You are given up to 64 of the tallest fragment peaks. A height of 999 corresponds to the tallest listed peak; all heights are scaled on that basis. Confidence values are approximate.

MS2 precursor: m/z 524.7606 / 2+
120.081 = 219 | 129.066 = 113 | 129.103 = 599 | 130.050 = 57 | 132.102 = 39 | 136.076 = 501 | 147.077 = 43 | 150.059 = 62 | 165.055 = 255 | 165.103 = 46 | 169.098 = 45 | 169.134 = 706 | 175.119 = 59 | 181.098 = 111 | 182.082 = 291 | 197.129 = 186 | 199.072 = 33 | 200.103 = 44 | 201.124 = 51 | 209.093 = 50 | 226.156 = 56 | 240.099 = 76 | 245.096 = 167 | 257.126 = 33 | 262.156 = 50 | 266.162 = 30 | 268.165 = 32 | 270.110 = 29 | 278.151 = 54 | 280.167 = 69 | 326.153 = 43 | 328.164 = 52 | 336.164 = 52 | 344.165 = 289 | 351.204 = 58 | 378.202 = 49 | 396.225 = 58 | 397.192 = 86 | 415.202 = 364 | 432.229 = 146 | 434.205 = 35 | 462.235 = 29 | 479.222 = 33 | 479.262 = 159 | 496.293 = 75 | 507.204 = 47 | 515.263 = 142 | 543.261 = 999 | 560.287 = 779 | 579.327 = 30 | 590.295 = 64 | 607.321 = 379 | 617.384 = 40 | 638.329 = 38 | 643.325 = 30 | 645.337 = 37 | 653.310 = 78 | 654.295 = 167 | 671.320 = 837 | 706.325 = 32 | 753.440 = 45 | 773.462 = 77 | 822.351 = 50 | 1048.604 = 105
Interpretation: M(ox)PVAQQPVY - almost certain, 99%
Monoisotopic mass: 1047.5059 Da | Explained intensity: 62% | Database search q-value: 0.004 | Protein match: 15-hydroxyprostaglandin dehydrogenase [NAD(+)] (HPGD, P15428) | Protein positions: 143-151 | Precursor neutral mass: 1047.507 Da
Peak labels:
120.081 = 219 (?) | 129.066 = 113 (?) | 129.103 = 599 (?) | 130.050 = 57 (?) | 132.102 = 39 (?) | 136.076 = 501 (Y immonium) | 147.077 = 43 (?) | 150.059 = 62 (?) | 165.055 = 255 (?) | 165.103 = 46 (?) | 169.098 = 45 (?) | 169.134 = 706 (PV-CO internal) | 175.119 = 59 (?) | 181.098 = 111 (b2-CH4SO) | 182.082 = 291 (y1) | 197.129 = 186 (PV internal) | 199.072 = 33 (?) | 200.103 = 44 (AQ internal) | 201.124 = 51 (?) | 209.093 = 50 (?) | 226.156 = 56 (?) | 240.099 = 76 (?) | 245.096 = 167 (b2) | 257.126 = 33 (QQ internal) | 262.156 = 50 (?) | 266.162 = 30 (?) | 268.165 = 32 (PVA internal) | 270.110 = 29 (?) | 278.151 = 54 (?) | 280.167 = 69 (b3-CH4SO) | 326.153 = 43 (b3-H2O) | 328.164 = 52 (AQQ internal) | 336.164 = 52 (?) | 344.165 = 289 (b3) | 351.204 = 58 (b4-CH4SO) | 378.202 = 49 (y3) | 396.225 = 58 (PVAQ internal) | 397.192 = 86 (b4-H2O) | 415.202 = 364 (b4) | 432.229 = 146 (?) | 434.205 = 35 (?) | 462.235 = 29 (?) | 479.222 = 33 (?) | 479.262 = 159 (b5-CH4SO) | 496.293 = 75 (?) | 507.204 = 47 (?) | 515.263 = 142 (a5) | 543.261 = 999 (b5) | 560.287 = 779 (?) | 579.327 = 30 (?) | 590.295 = 64 (?) | 607.321 = 379 (b6-CH4SO) | 617.384 = 40 (?) | 638.329 = 38 (?) | 643.325 = 30 (a6) | 645.337 = 37 (?) | 653.310 = 78 (b6-H2O) | 654.295 = 167 (b6-NH3) | 671.320 = 837 (b6) | 706.325 = 32 (?) | 753.440 = 45 (?) | 773.462 = 77 (?) | 822.351 = 50 (?) | 1048.604 = 105 (?)

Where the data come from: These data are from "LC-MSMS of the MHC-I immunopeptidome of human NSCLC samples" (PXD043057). The sample analysed here came from Homo sapiens. Sample details: material: lung tumor tissue; clinical group: non-small cell lung carcinoma; extract: MHC class I immunoprecipitation (W6/32), eluted peptides. Data were acquired on peptides that had not been treated with a protease. Recorded on orbitrap.